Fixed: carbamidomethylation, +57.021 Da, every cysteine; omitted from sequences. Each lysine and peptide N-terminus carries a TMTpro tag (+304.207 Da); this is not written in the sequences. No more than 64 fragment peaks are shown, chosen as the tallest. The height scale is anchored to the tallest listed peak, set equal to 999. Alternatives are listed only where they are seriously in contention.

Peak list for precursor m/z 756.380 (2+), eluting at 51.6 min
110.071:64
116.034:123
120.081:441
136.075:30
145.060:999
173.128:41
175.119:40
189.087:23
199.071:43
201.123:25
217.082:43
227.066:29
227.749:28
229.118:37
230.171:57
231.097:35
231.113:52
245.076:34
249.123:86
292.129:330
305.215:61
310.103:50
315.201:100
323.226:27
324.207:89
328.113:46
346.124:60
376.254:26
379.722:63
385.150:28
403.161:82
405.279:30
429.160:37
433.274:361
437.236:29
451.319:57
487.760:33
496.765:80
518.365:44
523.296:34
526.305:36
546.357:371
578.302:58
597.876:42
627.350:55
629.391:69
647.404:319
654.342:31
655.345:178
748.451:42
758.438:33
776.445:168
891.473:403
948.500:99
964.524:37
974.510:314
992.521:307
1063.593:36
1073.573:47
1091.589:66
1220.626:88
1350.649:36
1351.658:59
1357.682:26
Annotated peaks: 145.060 y2+ | 292.129 y3+ | 433.274 b1+ | 546.357 b2+ | 647.404 b3+ | 776.445 b4+ | 891.473 b5+ | 992.521 b6+ | 1091.589 b7+ | 1220.626 b8+ | 403.161 y4-H2O+ | 629.391 b3-H2O+ | 758.438 b4-H2O+ | 974.510 b6-H2O+ | 1073.573 b7-H2O+ | 405.279 a1+ | 518.365 a2+ | 748.451 a4+ | 964.524 a6+ | 1063.593 a7+ | 173.128 internal TV-CO | 189.087 internal DT-CO | 199.071 internal DT-H2O | 201.123 internal TV | 217.082 internal DT | 227.066 internal ED-H2O | 229.118 internal VE | 231.097 internal TE | 245.076 internal ED | 328.113 internal TED-H2O | 346.124 internal TED | 120.081 Imm-F | 305.215 tag ion
Sequence: QITEDTVEFGS[-18.0106]
Match confidence: very likely, 85%
Modified residues: dehydration on S11; Molecular formula: C60[13C]7H103N13[15N]2O24; Theoretical neutral mass: 1510.7476 Da; Matched intensity: 74%; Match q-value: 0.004; Protein match: ATP-binding cassette sub-family D member 3 (ABCD3, P28288); Observed mass: 1510.745 Da; Residues whose order the peaks leave open: G10-S11

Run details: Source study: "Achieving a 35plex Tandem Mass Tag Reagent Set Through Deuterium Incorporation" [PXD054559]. Biological source: Homo sapiens. Conditions of this sample: material: cells. Digest: trypsin. Fragmentation: HCD.